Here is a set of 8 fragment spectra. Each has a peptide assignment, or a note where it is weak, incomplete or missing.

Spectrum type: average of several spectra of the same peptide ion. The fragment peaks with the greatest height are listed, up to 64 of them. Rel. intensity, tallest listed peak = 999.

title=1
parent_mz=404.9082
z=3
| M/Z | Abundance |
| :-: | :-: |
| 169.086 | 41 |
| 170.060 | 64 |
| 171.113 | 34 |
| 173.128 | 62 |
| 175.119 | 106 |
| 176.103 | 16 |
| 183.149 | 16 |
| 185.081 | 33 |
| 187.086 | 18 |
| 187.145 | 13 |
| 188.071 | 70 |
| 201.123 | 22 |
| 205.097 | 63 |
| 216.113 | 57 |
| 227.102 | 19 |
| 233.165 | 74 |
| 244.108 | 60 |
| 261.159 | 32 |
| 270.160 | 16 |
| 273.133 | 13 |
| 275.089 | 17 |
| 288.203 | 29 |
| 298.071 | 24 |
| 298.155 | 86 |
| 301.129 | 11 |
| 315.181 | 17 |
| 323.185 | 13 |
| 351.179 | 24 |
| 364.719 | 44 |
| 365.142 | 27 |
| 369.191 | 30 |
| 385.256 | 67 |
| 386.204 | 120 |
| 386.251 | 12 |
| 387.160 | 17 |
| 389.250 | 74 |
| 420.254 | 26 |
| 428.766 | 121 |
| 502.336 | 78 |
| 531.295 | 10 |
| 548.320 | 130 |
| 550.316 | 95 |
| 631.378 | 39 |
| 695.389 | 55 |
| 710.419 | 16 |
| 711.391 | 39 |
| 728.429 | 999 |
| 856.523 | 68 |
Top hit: LGWKPEITLR (confidence 99%)
Calculated mass: 1211.7026 Da
Protein: GDP-mannose 4,6-dehydratase (gmd, P0AC88)
Residues: 331-340
Identified fragments: y1 at 175.119, y2 at 288.203, y3 at 389.250, y4 at 502.336, y5 at 631.378, y6 at 728.429, y6++ at 364.719, y7 at 856.523, y7++ at 428.766, y9++ at 550.316, b2 at 171.113, y6-H2O at 710.419, y7-NH3++ at 420.254, internal-GW-CO at 216.113, internal-PE at 227.102, internal-GW at 244.108, internal-WK at 315.181

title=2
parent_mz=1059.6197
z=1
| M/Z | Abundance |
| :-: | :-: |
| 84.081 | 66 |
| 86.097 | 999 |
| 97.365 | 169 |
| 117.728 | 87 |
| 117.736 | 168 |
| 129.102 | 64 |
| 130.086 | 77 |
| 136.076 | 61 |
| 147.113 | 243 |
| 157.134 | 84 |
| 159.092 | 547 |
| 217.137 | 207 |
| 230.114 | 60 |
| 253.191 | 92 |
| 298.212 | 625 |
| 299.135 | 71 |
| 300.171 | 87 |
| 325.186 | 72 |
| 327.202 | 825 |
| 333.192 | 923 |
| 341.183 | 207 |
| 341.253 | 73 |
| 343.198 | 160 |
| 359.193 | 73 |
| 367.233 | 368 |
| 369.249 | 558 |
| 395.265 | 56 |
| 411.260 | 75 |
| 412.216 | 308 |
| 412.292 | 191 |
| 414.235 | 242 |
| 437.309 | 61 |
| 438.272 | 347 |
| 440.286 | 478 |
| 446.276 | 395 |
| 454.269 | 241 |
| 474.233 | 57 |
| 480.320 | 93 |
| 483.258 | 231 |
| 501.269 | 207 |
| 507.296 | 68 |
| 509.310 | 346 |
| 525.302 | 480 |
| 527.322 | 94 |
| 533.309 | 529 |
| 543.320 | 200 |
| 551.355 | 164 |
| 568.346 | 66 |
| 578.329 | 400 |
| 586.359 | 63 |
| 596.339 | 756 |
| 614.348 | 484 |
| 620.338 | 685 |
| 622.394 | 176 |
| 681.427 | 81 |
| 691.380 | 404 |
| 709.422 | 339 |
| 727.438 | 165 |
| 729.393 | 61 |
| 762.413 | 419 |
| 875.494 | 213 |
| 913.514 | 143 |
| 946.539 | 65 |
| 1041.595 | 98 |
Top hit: LAIAASSLWK (confidence 99%)
Calculated mass: 1058.6124 Da
Protein: Periplasmic oligopeptide-binding protein OppA (oppA, P23843)
Residues: 400-409
Identified fragments: y1 at 147.113, y2 at 333.192, y3 at 446.276, y4 at 533.309, y5 at 620.338, y6 at 691.380, y7 at 762.413, y8 at 875.494, y9 at 946.539, b3 at 298.212, b4 at 369.249, b5 at 440.286, b6 at 527.322, b7 at 614.348, b8 at 727.438, b9 at 913.514, y1-H2O at 129.102, b6-H2O at 509.310, b7-H2O at 596.339, b8-H2O at 709.422, a2 at 157.134, a4 at 341.253, a5 at 412.292, a7 at 586.359, internal-AAS at 230.114, internal-LW at 300.171, internal-AIAA at 327.202, internal-IAAS at 343.198, internal-ASSL at 359.193, internal-SSLW at 474.233, imm. K-NH3 at 84.081, imm. L/I at 86.097, imm. W at 159.092

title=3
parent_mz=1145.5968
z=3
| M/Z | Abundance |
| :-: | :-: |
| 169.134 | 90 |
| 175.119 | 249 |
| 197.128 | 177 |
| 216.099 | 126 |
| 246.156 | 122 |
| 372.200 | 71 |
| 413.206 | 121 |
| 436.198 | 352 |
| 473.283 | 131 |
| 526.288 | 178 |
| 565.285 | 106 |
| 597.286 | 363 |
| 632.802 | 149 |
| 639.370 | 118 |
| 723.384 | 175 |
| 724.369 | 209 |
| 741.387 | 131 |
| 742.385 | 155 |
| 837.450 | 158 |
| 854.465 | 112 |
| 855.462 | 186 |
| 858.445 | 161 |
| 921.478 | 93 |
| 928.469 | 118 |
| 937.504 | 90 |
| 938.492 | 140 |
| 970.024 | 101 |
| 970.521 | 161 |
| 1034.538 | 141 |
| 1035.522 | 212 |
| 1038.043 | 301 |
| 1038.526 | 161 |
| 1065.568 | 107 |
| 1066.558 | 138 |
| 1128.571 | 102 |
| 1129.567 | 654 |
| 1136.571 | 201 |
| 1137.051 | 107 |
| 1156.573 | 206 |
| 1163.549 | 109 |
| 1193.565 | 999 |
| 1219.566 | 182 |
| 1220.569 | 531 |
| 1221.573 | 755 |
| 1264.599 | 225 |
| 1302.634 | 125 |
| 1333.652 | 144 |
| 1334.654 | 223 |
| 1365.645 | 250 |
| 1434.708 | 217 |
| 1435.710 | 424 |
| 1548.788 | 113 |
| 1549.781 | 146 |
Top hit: LDVSTTESLLIDKAQQLTLTAPEM[Oxidation]TALVGGM[Oxidation]R (confidence 60%)
Identified fragments: y1 at 175.119, y4 at 436.198, y11 at 1193.565, y11++ at 597.286, y12 at 1264.599, y12++ at 632.802, y13 at 1365.645, y4-CH4SO at 372.200, y11-CH4SO at 1129.567, y11-CH4SO++ at 565.285, y20-H2O++ at 1065.568, b18-H2O++ at 970.024, b18-NH3++ at 970.521, b30-NH3++ at 1548.788

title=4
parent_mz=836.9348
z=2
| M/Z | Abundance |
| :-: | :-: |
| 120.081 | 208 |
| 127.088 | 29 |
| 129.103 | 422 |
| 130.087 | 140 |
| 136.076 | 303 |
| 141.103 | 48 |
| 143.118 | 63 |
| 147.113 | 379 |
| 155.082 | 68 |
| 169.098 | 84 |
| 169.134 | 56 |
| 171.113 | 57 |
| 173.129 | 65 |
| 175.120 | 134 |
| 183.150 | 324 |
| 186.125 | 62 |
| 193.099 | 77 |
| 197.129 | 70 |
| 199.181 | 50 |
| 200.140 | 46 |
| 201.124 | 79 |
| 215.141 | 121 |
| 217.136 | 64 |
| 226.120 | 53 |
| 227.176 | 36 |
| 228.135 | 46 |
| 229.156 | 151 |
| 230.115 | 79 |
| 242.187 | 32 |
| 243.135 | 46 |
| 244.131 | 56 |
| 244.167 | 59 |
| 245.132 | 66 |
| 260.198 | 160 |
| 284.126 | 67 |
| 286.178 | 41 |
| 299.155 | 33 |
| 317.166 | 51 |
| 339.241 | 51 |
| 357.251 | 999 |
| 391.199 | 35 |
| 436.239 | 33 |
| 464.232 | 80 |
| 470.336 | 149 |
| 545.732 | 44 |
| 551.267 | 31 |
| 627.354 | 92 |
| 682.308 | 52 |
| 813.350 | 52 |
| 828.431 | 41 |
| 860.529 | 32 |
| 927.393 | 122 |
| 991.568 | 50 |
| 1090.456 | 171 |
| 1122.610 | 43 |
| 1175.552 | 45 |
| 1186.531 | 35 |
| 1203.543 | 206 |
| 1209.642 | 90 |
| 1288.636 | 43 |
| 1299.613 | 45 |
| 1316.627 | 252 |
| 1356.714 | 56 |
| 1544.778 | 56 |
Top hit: KGMFSMMNYLLPLK (confidence 99%)
Calculated mass: 1671.8551 Da
Protein: Phosphoenolpyruvate carboxykinase (ATP) (pckA, P22259)
Residues: 213-226
Identified fragments: y1 at 147.113, y2 at 260.198, y3 at 357.251, y4 at 470.336, y7 at 860.529, y8 at 991.568, y9 at 1122.610, y10 at 1209.642, y11 at 1356.714, y13 at 1544.778, b2 at 186.125, b3 at 317.166, b4 at 464.232, b5 at 551.267, b6 at 682.308, b7 at 813.350, b8 at 927.393, b9 at 1090.456, b9++ at 545.732, b10 at 1203.543, b11 at 1316.627, y1-H2O at 129.103, y1-NH3 at 130.087, y2-H2O at 242.187, y3-H2O at 339.241, b2-NH3 at 169.098, b3-H2O at 299.155, a4 at 436.239, a10 at 1175.552, a11 at 1288.636, parent-NH3++ at 828.431, internal-LL-CO at 199.181, internal-LL at 227.176, internal-NYL at 391.199, imm. F at 120.081, imm. Y at 136.076

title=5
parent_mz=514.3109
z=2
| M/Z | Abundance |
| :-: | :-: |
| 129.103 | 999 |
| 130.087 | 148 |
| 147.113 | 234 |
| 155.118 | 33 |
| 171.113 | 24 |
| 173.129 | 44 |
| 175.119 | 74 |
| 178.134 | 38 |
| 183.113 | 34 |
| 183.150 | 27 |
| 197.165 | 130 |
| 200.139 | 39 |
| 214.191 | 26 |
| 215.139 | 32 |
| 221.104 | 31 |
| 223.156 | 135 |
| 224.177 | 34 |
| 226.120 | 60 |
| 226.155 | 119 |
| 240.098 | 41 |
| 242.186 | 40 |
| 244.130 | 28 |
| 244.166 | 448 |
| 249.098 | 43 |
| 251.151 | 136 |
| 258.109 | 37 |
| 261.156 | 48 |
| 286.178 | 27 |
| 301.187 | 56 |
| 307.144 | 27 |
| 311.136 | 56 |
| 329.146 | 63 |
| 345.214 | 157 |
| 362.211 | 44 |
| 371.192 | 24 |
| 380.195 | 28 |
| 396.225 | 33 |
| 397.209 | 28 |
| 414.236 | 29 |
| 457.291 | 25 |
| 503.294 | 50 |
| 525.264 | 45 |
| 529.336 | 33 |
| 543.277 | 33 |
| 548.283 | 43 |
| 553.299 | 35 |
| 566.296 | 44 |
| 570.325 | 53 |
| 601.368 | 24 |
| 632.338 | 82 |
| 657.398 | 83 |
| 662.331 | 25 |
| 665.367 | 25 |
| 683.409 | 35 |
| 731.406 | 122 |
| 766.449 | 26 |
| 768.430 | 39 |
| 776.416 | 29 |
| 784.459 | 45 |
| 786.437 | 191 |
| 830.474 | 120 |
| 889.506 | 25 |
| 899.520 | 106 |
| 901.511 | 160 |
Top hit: KIEQAITPK (confidence 99%)
Calculated mass: 1026.6073 Da
Identified fragments: y1 at 147.113, y2 at 244.166, y3 at 345.214, y5 at 529.336, y6 at 657.398, y7 at 786.437, y8 at 899.520, b2 at 242.186, b5 at 570.325, b6 at 683.409, b7 at 784.459, y1-H2O at 129.103, y1-NH3 at 130.087, y2-H2O at 226.155, y7-H2O at 768.430, b2-H2O at 224.177, b5-NH3 at 553.299, b7-H2O at 766.449, a2 at 214.191, internal-AIT at 286.178, internal-EQA-H2O at 311.136, internal-EQA at 329.146, internal-IEQ at 371.192, internal-QAIT at 414.236

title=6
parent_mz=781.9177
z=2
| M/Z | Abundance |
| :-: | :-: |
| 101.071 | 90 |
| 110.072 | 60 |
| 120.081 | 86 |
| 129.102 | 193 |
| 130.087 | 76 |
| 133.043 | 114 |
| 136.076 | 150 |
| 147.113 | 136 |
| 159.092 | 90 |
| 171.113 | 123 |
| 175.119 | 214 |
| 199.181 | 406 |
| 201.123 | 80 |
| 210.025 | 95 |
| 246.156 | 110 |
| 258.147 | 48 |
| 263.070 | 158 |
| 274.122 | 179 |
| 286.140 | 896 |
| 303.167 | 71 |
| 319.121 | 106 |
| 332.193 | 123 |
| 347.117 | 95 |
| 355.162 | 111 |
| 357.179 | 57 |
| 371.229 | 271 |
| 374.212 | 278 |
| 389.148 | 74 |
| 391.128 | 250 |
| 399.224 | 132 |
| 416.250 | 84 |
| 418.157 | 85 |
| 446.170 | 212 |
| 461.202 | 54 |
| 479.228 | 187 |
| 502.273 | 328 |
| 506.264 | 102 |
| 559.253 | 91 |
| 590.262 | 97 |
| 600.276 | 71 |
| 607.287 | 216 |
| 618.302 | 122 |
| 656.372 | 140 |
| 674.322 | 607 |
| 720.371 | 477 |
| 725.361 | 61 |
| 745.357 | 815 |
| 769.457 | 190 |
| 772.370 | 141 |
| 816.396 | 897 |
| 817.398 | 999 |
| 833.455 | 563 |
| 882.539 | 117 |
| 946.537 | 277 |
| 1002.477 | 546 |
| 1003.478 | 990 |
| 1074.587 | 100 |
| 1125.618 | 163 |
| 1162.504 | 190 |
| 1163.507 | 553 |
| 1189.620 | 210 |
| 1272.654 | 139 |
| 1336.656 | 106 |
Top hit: LIM[Oxidation]DQIILQM[Oxidation]GQK (confidence 99%)
Calculated mass: 1561.8208 Da
Protein: Chaperone SurA (surA, P0ABZ6)
Residues: 74-86
Identified fragments: y1 at 147.113, y3 at 332.193, y4 at 479.228, y5 at 607.287, y6 at 720.371, y7 at 833.455, y8 at 946.537, y9 at 1074.587, y10 at 1189.620, y11 at 1336.656, b3 at 374.212, y1-H2O at 129.102, y1-NH3 at 130.087, y2-NH3 at 258.147, y5-NH3 at 590.262, y6-CH4SO at 656.372, y7-CH4SO at 769.457, y8-CH4SO at 882.539, y10-CH4SO at 1125.618, y11-CH4SO at 1272.654, b5-NH3 at 600.276, a2 at 199.181, internal-DQI at 357.179, internal-M[Oxidation]DQ at 391.128, internal-ILQM[Oxidation] at 502.273, imm. Q at 101.071

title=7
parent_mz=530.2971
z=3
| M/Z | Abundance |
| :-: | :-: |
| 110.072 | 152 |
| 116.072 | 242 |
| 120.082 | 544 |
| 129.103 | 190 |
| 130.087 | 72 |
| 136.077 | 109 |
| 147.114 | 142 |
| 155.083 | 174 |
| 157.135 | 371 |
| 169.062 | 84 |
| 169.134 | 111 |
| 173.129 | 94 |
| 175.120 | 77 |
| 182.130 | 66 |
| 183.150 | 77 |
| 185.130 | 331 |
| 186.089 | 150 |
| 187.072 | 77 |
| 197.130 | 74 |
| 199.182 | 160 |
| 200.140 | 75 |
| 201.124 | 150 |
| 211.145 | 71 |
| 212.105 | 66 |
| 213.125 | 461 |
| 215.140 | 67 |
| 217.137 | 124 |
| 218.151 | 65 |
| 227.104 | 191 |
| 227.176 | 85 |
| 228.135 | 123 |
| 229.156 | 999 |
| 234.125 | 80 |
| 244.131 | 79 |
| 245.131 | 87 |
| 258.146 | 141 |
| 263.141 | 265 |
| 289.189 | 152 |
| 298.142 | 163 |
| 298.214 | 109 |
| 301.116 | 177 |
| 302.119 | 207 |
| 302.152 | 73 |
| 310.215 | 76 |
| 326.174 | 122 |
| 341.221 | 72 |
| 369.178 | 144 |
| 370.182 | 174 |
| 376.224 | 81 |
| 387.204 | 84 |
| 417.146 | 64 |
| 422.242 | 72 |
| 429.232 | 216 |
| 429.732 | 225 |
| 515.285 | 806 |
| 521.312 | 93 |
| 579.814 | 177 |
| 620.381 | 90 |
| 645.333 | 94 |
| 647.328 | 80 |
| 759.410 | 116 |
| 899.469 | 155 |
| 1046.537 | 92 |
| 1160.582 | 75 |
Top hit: LAILNFGTLMPEAAK (confidence 99%)
Calculated mass: 1587.8695 Da
Protein: 1-deoxy-D-xylulose-5-phosphate synthase (dxs, P77488)
Residues: 506-520
Identified fragments: y1 at 147.114, y2 at 218.151, y3 at 289.189, y5 at 515.285, y5++ at 258.146, y7 at 759.410, b2 at 185.130, b3 at 298.214, y1-H2O at 129.103, y1-NH3 at 130.087, y2-H2O at 200.140, y2-NH3 at 201.124, y9-H2O at 899.469, y10-H2O at 1046.537, y11-H2O at 1160.582, a2 at 157.135, internal-PEA at 298.142, internal-ILN at 341.221, internal-PEAA at 369.178, imm. F at 120.082

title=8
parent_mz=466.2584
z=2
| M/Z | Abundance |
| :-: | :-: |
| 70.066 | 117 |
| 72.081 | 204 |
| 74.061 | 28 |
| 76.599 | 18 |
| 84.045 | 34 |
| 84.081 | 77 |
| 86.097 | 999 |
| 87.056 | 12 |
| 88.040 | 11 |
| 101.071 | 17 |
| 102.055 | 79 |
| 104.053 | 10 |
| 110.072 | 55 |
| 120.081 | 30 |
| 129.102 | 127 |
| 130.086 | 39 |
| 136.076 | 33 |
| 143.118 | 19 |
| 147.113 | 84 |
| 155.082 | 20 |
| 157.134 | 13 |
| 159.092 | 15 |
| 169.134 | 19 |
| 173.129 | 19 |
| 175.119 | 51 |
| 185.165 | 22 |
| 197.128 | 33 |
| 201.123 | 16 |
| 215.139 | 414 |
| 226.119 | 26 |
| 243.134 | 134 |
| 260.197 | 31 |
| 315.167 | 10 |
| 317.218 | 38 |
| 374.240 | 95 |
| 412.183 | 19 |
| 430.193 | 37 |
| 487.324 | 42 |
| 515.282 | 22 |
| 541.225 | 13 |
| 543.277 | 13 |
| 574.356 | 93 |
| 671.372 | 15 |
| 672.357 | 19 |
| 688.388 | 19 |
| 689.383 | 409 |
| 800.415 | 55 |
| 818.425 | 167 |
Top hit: LEN[Deamidated]SLGGIK (confidence 99%)
Calculated mass: 930.5022 Da
Protein: Small ribosomal subunit protein uS2 (rpsB, P0A7V0)
Residues: 144-152
Identified fragments: y1 at 147.113, y2 at 260.197, y3 at 317.218, y4 at 374.240, y5 at 487.324, y6 at 574.356, y7 at 689.383, y8 at 818.425, b2 at 243.134, y1-H2O at 129.102, y1-NH3 at 130.086, y7-H2O at 671.372, y7-NH3 at 672.357, y8-H2O at 800.415, a2 at 215.139, internal-SL-CO at 173.129, internal-SL at 201.123, internal-SLGG at 315.167, imm. E-H2O at 84.045, imm. K-NH3 at 84.081, imm. L/I at 86.097, imm. E at 102.055

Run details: The sample comes from Escherichia coli. The spectra were recorded with HCD fragmentation.